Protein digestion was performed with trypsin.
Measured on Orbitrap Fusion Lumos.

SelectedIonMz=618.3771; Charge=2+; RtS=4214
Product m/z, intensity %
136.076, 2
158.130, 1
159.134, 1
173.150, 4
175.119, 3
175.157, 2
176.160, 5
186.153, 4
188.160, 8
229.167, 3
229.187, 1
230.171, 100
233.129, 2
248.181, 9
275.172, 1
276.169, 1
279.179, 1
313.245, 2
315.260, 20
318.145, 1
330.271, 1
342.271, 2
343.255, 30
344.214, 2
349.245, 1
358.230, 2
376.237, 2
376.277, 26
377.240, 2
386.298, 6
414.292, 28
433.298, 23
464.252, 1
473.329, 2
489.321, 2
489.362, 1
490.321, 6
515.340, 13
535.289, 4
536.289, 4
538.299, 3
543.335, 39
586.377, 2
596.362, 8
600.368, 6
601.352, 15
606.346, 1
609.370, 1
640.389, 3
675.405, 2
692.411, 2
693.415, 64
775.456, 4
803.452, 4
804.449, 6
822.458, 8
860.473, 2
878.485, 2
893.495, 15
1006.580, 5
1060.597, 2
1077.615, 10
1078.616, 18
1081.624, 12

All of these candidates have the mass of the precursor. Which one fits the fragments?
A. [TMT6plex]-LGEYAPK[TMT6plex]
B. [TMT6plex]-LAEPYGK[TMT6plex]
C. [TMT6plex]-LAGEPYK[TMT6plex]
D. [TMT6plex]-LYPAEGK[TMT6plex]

Chosen: B ([TMT6plex]-LAEPYGK[TMT6plex]). b and y ions matched in the spectrum: 5 for A, 12 for B, 6 for C and 6 for D.

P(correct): 0.99
Peak assignments:
- imm(Y), 136.076
- intact tag, 230.171
- a1, 315.260
- internal PYG, 318.145
- b1, 343.255
- y1, 376.277
- a2, 386.298
- b2, 414.292
- y2, 433.298
- a3, 515.340
- b3, 543.335
- y3, 596.362
- prec-H2O²⁺, 609.370
- b4, 640.389
- y4-H2O, 675.405
- y4, 693.415
- a5, 775.456
- b5, 803.452
- y5-H2O, 804.449
- y5, 822.458
- b6, 860.473
- y6, 893.495